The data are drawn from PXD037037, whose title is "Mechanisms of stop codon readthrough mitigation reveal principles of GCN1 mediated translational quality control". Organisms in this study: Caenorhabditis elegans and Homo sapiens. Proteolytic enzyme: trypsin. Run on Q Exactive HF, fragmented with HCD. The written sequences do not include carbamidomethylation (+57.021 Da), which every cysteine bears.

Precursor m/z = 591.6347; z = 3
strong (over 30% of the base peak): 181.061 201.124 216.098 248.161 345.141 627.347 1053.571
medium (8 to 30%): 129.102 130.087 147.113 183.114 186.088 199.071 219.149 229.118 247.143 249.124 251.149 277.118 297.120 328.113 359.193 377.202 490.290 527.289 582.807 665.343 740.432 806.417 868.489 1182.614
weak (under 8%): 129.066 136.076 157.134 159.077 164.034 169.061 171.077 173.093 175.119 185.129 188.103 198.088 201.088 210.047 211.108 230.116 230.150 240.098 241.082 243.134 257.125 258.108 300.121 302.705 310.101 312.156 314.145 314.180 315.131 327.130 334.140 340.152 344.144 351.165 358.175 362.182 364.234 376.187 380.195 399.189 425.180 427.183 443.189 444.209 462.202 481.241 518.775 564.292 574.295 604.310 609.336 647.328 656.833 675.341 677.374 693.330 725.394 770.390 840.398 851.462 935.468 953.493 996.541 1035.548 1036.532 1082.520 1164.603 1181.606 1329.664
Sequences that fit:
1. SQEVFEGQQIHLETK: near certain
Molecular formula: C77H121N21O27 | Calculated monoisotopic mass: 1771.8741 Da | Error: +4.6 ppm | Protein: Kettin homolog (ketn-1, V6CLP5) | Measured neutral mass: 1771.882 Da
Ion assignments: {"y1-H2O": 129.102, "y1-NH3": 130.087, "y1": 147.113, "internal GQ": 186.088, "a2": 188.103, "b2-H2O": 198.088, "b2-NH3": 199.071, "internal EV-CO": 201.124, "internal EV-H2O": 211.108, "b2": 216.098, "internal VF-CO": 219.149, "internal EV": 229.118, "internal QE-CO": 230.116, "y2-H2O": 230.150, "internal QE-H2O": 240.098, "internal LE": 243.134, "internal VF": 247.143, "y2": 248.161, "internal FE-CO": 249.124, "internal IH": 251.149, "internal QQ": 257.125, "internal QE": 258.108, "internal FE": 277.118, "internal EGQ-H2O": 297.120, "internal GQQ": 314.145, "y5^2+": 314.180, "internal EGQ": 315.131, "b3-H2O": 327.130, "b3-NH3": 328.113, "internal FEG": 334.140, "b3": 345.141, "internal EVF-H2O": 358.175, "y3-H2O": 359.193, "internal HLE-H2O": 362.182, "internal IHL": 364.234, "internal EVF": 376.187, "y3": 377.202, "internal HLE": 380.195, "b4-NH3": 427.183, "internal EGQQ": 443.189, "b4": 444.209, "internal FEGQ": 462.202, "internal HLET": 481.241, "y4": 490.290, "y9-NH3^2+": 518.775, "y9^2+": 527.289, "y10-H2O^2+": 582.807, "y5-H2O": 609.336, "y5": 627.347, "y11-NH3^2+": 656.833, "y11^2+": 665.343, "y6": 740.432, "y13-H2O^2+": 770.390, "y7-NH3": 851.462, "y7": 868.489, "y8": 996.541, "y9": 1053.571, "y10-H2O": 1164.603, "y10": 1182.614}